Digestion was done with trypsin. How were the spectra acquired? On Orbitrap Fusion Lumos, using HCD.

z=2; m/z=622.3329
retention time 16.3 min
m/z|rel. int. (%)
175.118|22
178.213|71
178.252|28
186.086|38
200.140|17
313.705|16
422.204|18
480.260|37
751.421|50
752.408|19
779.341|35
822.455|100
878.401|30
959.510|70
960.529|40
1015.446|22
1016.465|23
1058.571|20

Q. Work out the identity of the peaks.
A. 175.118 is y1 | 186.086 is b2 | 480.260 is y8++ | 751.421 is y6 | 822.455 is y7 | 959.510 is y8 | 1058.571 is y9

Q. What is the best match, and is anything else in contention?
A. {"GQVHATNITFR": "99%"}

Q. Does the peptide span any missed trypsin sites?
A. None were missed.

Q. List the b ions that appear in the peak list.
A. b2.